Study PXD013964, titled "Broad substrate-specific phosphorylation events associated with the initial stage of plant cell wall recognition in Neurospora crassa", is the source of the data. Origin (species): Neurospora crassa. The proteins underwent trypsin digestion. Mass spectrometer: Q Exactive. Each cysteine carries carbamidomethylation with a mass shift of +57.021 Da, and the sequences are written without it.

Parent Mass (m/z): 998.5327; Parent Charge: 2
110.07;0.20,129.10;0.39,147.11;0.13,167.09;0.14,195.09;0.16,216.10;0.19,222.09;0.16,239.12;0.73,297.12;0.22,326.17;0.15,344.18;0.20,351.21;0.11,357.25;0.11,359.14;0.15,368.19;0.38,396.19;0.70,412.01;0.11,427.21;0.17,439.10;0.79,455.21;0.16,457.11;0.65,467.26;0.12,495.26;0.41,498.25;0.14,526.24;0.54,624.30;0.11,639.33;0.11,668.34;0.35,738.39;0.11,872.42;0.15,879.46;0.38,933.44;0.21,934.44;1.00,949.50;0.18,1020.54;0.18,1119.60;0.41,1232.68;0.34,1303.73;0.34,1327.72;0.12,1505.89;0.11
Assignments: y1 +K = 147.11 | y8 = 949.50 | y9 +A = 1020.54 | y10 +V = 1119.60 | y11 +I = 1232.68 | y12 +A = 1303.73 | y16²⁺ = 879.46 | b2 +TH = 239.12 | y1-H2O = 129.10 | int(PYGHA) = 526.24 | H immonium = 110.07
Proposed sequence: THPYGHAIVAGIERYPSK - 0.90
Mods: none
Elemental formula: C91H138N26O25
Theoretical neutral mass: 1995.0326 Da
Intensity explained: 34%
Cleavages seen: 7 of 17
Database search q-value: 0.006
Protein match: 60S ribosomal protein L27 (NCU01827, Q1K580)